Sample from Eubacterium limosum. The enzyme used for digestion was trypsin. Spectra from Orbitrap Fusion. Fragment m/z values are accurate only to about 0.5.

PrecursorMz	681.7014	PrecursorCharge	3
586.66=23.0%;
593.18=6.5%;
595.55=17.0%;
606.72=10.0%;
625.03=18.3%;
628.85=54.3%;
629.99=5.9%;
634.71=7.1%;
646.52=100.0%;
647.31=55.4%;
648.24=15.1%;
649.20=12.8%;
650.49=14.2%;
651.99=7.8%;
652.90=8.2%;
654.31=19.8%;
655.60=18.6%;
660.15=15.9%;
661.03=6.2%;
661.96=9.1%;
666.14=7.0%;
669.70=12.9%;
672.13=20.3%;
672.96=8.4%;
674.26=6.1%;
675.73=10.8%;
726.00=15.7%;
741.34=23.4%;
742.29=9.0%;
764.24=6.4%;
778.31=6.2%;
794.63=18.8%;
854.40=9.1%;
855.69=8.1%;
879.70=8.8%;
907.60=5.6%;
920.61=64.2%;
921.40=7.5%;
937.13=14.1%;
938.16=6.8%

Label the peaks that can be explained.
* 593.18 = b6
* 595.55 = b11^2+
* 651.99 = b12^2+
* 654.31 = y6
* 661.96 = y12^2+
* 726.00 = y13^2+
* 741.34 = y7
* 742.29 = y7 isotope
* 794.63 = y14^2+
* 854.40 = y8
* 879.70 = y16^2+
* 920.61 = b17^2+
* 937.13 = y17^2+

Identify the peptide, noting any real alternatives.
#1 VADGIHKPEELISHALEGK, confident, 99%

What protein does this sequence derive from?
Fructose-specific PTS transporter subunit EIIC (B2M23_13045, A0AAC9W3Z9), residues 274 to 292.

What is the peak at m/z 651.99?
The peak at m/z 651.99 belongs to b12^2+, i.e. the first 12 residues (VADGIHKPEELI), charge 2+.